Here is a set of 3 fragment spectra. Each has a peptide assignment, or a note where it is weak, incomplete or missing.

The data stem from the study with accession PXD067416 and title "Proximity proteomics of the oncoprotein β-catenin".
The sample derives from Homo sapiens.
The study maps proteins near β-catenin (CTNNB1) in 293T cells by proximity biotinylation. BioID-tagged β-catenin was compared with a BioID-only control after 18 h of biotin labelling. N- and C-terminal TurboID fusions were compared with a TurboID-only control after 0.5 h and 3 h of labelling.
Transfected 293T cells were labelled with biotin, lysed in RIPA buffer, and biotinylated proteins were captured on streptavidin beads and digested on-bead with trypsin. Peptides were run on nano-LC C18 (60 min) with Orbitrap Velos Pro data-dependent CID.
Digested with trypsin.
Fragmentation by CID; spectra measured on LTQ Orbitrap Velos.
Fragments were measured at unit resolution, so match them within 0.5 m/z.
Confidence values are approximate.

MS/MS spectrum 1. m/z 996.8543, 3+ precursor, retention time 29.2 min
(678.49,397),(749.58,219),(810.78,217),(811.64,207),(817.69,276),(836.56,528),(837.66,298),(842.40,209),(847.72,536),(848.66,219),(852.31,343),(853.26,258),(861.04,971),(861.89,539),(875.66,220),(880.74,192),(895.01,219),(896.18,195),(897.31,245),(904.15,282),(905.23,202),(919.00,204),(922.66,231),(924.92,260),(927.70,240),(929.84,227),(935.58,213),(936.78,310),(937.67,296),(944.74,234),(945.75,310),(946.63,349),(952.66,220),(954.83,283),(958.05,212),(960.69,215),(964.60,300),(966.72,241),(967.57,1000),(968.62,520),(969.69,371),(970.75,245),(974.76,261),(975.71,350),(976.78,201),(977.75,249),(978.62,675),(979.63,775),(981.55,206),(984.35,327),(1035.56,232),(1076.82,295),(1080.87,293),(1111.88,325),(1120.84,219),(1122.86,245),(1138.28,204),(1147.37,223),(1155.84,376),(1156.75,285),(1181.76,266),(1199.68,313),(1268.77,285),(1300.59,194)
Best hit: LHIQNPSFSQIN[+0.9840]QLVSTIMSASTTTLR
How sure: very low, 30%
Competing matches: LHIQN[+0.9840]PSFSQINQLVSTIMSASTTTLR, very low, 20%; LHIQNPSFSQINQ[+0.9840]LVSTIMSASTTTLR, very low, 15%; LHIQNPSFSQ[+0.9840]INQLVSTIMSASTTTLR, very low, 10%; other, very low, 25%
Localization is not certain.
Fragment assignments for the leading candidate:
* 678.49 = y6
* 749.58 = y7
* 836.56 = y8
* 837.66 = y8 M+1
* 861.04 = b15++
* 919.00 = y17++
* 967.57 = y9
* 968.62 = y9 M+1
* 1120.84 = b20++
* 1147.37 = b21-H2O++
* 1181.76 = y11
* 1199.68 = b22++
* 1268.77 = y12

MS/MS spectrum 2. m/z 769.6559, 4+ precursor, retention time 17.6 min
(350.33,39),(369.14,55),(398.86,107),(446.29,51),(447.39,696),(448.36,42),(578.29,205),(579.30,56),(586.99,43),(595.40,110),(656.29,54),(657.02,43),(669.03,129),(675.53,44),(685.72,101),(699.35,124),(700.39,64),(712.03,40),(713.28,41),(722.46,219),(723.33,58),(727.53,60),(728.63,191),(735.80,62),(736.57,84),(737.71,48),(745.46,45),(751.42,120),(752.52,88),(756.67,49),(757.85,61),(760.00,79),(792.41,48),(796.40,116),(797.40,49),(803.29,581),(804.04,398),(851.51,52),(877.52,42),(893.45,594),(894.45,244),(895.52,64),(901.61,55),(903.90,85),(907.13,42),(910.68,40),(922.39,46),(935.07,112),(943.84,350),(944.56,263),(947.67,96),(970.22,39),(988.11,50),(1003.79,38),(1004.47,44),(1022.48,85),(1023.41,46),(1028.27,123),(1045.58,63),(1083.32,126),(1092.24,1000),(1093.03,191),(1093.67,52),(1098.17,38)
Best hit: VSHYIINSSGPRPPVPPSPAQ[+0.9840]PPPGVSPSR
How sure: low, 50%
Competing matches: VSHYIIN[+0.9840]SSGPRPPVPPSPAQPPPGVSPSR, very low, 15%; VSHYIINSSGPR[+0.9840]PPVPPSPAQPPPGVSPSR, very low, 15%; other, very low, 20%
Localization is not certain.
Fragment assignments for the leading candidate:
* 398.86 = y8++
* 446.29 = y4
* 447.39 = y9++
* 578.29 = b11++
* 685.72 = b20+++
* 699.35 = y7
* 700.39 = y7 M+1
* 713.28 = b6
* 728.63 = b21+++
* 736.57 = y15++
* 796.40 = y8
* 797.40 = y8 M+1
* 803.29 = b15++
* 851.51 = b16++
* 893.45 = y9
* 894.45 = y9 M+1
* 943.84 = b18++
* 1004.47 = y10-H2O
* 1022.48 = y10
* 1023.41 = y10 M+1
* 1083.32 = b21-H2O++
* 1092.24 = b21++
* 1093.67 = y11

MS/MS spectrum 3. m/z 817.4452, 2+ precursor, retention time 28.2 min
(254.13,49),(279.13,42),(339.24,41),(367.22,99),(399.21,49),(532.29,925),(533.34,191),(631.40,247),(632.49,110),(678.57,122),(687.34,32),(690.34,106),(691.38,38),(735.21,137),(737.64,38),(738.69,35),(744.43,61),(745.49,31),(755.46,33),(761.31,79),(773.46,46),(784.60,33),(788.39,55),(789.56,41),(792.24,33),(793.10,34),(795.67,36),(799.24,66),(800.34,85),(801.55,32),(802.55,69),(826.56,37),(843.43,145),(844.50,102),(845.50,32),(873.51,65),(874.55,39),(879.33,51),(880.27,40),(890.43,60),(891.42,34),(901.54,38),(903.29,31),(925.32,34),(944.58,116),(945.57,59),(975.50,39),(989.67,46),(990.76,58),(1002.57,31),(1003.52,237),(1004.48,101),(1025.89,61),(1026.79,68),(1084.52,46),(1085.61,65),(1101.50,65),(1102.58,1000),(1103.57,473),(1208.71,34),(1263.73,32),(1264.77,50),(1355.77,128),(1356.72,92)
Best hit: YIDQGIAELVPGVLF
How sure: high, 90%
Theoretical neutral mass: 1632.8763 Da
Share of listed intensity explained: 66%
Cleavages seen: 6 of 14
Organism: Homo sapiens
Fragment assignments:
* 279.13 = y2
* 532.29 = y5
* 533.34 = y5 M+1
* 631.40 = y6
* 632.49 = y6 M+1
* 690.34 = b6
* 691.38 = b6 M+1
* 761.31 = b7
* 873.51 = y8
* 874.55 = y8 M+1
* 890.43 = b8
* 891.42 = b8 M+1
* 944.58 = y9
* 945.57 = y9 M+1
* 975.50 = a9
* 1003.52 = b9
* 1004.48 = b9 M+1
* 1084.52 = b10-H2O
* 1085.61 = b10-NH3
* 1102.58 = b10
* 1103.57 = b10 M+1
* 1355.77 = b13
* 1356.72 = b13 M+1